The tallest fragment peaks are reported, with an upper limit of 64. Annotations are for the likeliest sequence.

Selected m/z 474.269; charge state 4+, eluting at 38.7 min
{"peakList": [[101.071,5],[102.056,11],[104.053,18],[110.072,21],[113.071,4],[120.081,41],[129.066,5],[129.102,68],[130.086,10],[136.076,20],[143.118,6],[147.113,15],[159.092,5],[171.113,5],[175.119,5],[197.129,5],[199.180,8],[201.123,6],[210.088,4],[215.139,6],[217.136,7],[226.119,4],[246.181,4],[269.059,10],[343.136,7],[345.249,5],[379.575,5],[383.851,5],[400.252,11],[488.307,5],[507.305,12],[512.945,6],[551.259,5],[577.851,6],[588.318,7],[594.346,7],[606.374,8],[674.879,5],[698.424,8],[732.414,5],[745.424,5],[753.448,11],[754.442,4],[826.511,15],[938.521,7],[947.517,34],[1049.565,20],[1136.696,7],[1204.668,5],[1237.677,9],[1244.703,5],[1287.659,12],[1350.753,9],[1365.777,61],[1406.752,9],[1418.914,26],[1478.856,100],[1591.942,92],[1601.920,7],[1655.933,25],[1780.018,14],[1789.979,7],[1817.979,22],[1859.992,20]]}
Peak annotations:
* 147.113 = y1
* 507.305 = y4
* 606.374 = y5
* 753.448 = y6
* 1136.696 = y9
* 379.575 = y9 3+
* 1365.777 = y11
* 1478.856 = y12
* 1591.942 = y13
* 1780.018 = y15
* 129.102 = y1-H2O
* 130.086 = y1-NH3
* 674.879 = y11-NH3 2+
* 104.053 = immonium M
* 120.081 = immonium F
Plausible peptides:
1) NGMLLNDRKVFVGRFK (99%)
Modified residues: none
Elemental formula: C85H140N26O21S
Bond coverage: 9 of 15
Observed mass: 1893.047 Da
Order not fixed by the main ion series: G2-M3, N6-D7, R8-V10, G13-F15

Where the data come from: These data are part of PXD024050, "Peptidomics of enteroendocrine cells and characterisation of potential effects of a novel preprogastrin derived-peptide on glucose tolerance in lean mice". Source species: Mus musculus. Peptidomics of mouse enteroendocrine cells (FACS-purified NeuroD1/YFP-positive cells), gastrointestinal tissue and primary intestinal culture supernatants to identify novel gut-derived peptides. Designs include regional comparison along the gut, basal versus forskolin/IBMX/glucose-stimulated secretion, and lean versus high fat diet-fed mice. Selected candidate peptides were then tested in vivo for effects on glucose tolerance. The analysis was done without digesting the sample with a protease. The measurements were made on Q Exactive.